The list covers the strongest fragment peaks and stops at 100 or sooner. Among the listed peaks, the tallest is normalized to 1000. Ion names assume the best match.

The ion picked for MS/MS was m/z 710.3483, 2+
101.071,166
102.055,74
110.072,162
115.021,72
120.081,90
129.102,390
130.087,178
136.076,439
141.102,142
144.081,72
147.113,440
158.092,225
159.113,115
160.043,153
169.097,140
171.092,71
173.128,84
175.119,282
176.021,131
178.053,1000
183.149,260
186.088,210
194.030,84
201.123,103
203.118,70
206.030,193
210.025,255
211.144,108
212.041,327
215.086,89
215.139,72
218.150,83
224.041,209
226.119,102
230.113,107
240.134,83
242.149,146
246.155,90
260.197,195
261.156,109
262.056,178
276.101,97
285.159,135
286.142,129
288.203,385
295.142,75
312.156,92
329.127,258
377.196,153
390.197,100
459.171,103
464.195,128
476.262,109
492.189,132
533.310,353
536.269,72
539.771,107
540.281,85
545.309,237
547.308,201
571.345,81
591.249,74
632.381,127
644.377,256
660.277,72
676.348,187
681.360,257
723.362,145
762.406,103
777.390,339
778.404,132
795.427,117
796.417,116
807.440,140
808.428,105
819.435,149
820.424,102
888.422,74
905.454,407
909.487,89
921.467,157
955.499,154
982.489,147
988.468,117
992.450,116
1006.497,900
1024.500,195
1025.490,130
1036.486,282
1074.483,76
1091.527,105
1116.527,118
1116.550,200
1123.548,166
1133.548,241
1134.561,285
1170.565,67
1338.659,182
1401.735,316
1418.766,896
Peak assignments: y1 at 175.119; y2 at 246.155; y3 at 377.196; y4 at 476.262; y5 at 547.308; y6 at 676.348; y7 at 777.390; y8 at 905.454; y9 at 1006.497; y10 at 1134.561; b3 at 286.142; y1-NH3 at 158.092; y8-NH3 at 888.422; y10-H2O at 1116.550; b10-H2O at 1025.490; imm. Q at 101.071; imm. E at 102.055
Sequence: GDIQTQTEAVMAR, 0.99
Modified residues: none
Elemental formula: C57H98N18O22S
Calculated mass: 1418.6824 Da
Precursor mass error: -0.2 ppm
Share of listed intensity explained: 22%
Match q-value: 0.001
Measured neutral mass: 1418.682 Da
Stretches of unproven order: G1-I3

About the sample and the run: Digestion was done with trypsin. The peak lists were processed by MaxQuant, which moves fragments of known charge to their 1+ m/z.